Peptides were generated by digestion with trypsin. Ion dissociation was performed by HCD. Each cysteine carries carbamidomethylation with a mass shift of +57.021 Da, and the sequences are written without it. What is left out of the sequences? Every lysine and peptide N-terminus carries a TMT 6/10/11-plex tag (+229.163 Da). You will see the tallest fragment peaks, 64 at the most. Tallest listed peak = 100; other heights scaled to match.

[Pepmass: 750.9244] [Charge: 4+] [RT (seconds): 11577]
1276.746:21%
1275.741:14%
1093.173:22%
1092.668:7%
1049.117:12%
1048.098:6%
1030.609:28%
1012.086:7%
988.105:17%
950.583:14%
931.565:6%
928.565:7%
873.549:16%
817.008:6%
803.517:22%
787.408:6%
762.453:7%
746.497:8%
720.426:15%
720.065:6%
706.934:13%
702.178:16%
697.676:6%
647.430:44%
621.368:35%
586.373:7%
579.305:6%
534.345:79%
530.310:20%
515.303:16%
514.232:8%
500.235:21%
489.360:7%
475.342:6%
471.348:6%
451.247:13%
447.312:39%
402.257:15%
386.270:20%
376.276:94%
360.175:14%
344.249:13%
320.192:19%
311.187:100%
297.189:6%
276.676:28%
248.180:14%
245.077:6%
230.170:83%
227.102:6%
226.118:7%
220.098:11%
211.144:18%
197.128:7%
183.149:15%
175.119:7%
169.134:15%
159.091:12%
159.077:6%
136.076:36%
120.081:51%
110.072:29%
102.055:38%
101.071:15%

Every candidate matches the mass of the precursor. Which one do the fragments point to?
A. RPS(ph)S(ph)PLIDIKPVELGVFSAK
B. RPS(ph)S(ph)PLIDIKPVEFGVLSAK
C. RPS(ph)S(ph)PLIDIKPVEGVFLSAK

Best fit: B
The b and y ion matches total 10 for A, 13 for B and 11 for C.

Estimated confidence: high
Fragment ions: 102.055 = imm(E), 120.081 = imm(F), 230.170 = intact tag, 276.676 = b3-H3PO4 2+, 360.175 = b4-H3PO4 2+, 376.276 = y1, 386.270 = b1, 447.312 = y2, 514.232 = b6 2+, 534.345 = y3, 586.373 = int DIK, 647.430 = y4, 746.497 = y5, 803.517 = y6, 817.008 = y11 2+, 873.549 = y12 2+, 950.583 = y7, 1092.668 = y16 2+, 1275.741 = y10, 1276.746 = y10 13C